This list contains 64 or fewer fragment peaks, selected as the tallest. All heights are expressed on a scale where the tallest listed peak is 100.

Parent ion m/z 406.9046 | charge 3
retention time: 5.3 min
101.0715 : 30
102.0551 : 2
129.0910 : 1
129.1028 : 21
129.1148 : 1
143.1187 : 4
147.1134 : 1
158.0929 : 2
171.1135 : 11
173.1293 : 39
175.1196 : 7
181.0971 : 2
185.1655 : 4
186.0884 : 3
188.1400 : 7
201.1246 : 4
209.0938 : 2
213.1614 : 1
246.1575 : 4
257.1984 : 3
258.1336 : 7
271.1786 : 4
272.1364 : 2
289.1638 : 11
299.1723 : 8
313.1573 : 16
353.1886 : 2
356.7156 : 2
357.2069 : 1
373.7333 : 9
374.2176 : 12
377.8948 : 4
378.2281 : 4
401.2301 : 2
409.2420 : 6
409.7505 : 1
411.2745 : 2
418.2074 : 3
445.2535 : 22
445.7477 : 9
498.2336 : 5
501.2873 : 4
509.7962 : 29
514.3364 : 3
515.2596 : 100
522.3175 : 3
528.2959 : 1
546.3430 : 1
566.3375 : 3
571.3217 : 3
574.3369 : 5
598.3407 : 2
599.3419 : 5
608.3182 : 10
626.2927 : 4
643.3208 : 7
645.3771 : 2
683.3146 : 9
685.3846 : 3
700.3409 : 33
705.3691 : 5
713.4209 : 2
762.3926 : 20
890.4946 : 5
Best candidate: SLKKGPYAQAR (very strong, 99%)
Formula: C54H91N17O15 | Monoisotopic mass: 1217.6881 Da | Precursor mass error: +3.2 ppm | Matched intensity: 41% | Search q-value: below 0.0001
Assigned peaks:
* 101.0715 = imm Q
* 129.1148 = imm R
* 158.0929 = y1-17
* 173.1293 = a2
* 175.1196 = y1
* 201.1246 = b2
* 246.1575 = y2
* 353.1886 = y6^2+
* 374.2176 = y3
* 377.8948 = y10^3+
* 378.2281 = y10^3+ isotope
* 401.2301 = prec-17^3+
* 411.2745 = internal KKGP
* 445.2535 = y4
* 445.7477 = y8^2+
* 501.2873 = y9-17^2+
* 509.7962 = y9^2+
* 514.3364 = b5
* 566.3375 = y10^2+
* 608.3182 = y5
* 705.3691 = y6
* 762.3926 = y7
* 890.4946 = y8

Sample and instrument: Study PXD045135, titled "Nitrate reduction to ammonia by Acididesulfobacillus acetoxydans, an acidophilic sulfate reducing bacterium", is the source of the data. Organism of origin: Acididesulfobacillus acetoxydans. Sample details: strain: DSM 29876; material: cells; medium: anoxic basal medium with glycerol and yeast extract; time: mid-exponential phase; treatment: nitrate as electron acceptor (20 mM nitrate). The protease here was trypsin. Instrument: Orbitrap Exploris 480 (fragmentation by HCD).